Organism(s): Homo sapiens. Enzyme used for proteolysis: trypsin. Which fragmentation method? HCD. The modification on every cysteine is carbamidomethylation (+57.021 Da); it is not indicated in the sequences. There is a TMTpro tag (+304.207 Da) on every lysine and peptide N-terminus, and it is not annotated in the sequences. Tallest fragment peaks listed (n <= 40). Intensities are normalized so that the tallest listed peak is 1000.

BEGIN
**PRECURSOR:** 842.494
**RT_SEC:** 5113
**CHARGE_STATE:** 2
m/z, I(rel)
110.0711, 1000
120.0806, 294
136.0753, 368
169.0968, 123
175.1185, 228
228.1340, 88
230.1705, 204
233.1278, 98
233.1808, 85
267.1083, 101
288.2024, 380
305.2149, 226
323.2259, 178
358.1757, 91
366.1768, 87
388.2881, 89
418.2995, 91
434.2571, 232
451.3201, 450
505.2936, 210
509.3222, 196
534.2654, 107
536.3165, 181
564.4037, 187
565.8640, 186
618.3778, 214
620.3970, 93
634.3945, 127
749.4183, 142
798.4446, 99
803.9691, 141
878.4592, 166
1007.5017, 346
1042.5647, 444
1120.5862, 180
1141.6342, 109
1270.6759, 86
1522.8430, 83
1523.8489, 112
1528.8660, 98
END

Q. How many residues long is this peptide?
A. It has 9 residues.

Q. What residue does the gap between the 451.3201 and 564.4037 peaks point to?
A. Peak-to-peak difference 113.0836; matches leucine or isoleucine (L/I), residue mass 113.0841.

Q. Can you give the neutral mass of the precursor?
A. The value is 1682.973 Da, the product of (m/z − 1.00728) and 2.

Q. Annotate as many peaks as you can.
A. 451.3201 is y1 +K; 564.4037 is y2 +L; 434.2571 is b1 +E; 505.2936 is b2 +A; 618.3778 is b3 +L; 749.4183 is b4 +M; 878.4592 is b5 +E; 1007.5017 is b6 +E; 1120.5862 is b7 +I; 305.2149 is intact tag

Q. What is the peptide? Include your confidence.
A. EALMEEILK, probability 0.99

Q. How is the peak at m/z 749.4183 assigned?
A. The peak at m/z 749.4183 is the ion b4, which here means the first 4 residues (EALM), charge 1+.

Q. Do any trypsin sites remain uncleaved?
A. It has none.

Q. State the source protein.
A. Protein bicaudal D homolog 1 (BICD1, Q96G01), residues 668 to 676 (not unique: other genes encoding it, 1).

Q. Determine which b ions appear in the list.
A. b1, b2, b3, b4, b5, b6 and b7.